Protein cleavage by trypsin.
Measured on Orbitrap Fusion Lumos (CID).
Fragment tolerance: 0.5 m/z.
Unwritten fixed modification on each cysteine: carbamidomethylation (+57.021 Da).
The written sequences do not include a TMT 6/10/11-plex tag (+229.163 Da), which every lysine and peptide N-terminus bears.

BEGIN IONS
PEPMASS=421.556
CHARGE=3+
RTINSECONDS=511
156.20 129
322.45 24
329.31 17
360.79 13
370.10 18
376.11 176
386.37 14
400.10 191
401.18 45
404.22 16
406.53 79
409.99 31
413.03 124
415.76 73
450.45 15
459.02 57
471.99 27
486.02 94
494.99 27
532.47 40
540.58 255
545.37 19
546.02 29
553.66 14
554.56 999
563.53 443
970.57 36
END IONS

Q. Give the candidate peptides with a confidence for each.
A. RQEQAGAHH
Confidence in the match: confident, 99%

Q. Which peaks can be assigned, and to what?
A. y_1 156.20 | b_3++ 322.45 | b_1 386.37 | b_5-H2O++ 413.03 | precursor-H2O+++ 415.76 | b_7++ 486.02 | b_8++ 554.56 | b_7 970.57

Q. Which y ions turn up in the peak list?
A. y1.

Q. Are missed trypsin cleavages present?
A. 1, C-terminal to R1.